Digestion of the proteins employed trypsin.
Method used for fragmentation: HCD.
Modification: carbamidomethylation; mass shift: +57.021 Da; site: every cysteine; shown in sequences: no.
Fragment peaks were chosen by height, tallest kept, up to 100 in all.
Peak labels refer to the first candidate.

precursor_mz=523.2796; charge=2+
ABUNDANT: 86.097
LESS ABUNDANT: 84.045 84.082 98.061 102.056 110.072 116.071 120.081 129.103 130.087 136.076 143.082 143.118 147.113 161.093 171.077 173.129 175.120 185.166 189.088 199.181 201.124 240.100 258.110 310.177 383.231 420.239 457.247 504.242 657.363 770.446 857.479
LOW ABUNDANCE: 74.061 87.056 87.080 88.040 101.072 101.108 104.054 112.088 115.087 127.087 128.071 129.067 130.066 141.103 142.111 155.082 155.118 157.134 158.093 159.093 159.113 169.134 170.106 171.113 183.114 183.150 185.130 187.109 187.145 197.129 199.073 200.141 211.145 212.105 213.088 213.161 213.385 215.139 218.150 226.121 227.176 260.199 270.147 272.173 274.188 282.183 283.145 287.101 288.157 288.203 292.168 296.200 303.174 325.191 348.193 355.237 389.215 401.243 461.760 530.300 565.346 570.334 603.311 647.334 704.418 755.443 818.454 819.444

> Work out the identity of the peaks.
* 74.061 = imm(T)
* 84.082 = imm(K-NH3)
* 86.097 = imm(L/I)
* 101.108 = imm(K)
* 120.081 = imm(F)
* 129.103 = y_1-H2O
* 130.087 = y_1-NH3
* 136.076 = imm(Y)
* 147.113 = y_1
* 161.093 = a_2
* 171.077 = b_2-H2O
* 173.129 = SL-CO internal
* 183.114 = SL-H2O internal
* 189.088 = b_2
* 201.124 = SL internal
* 258.110 = b_3-H2O
* 270.147 = SLS-H2O internal
* 288.157 = SLS internal
* 292.168 = y_2-H2O
* 310.177 = y_2
* 348.193 = SLF internal
* 401.243 = SLSL internal
* 420.239 = y_7-H2O++
* 457.247 = y_3
* 570.334 = y_4
* 657.363 = y_5
* 770.446 = y_6
* 857.479 = y_7

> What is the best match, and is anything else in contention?
STSLSLFYK
Estimated probability: 0.99

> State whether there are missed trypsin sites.
Zero.

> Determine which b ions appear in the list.
b2.

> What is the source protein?
Retinoblastoma-associated protein (RB1, P06400), residues 644 to 652.

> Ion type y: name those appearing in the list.
y1, y2, y3, y4, y5, y6 and y7.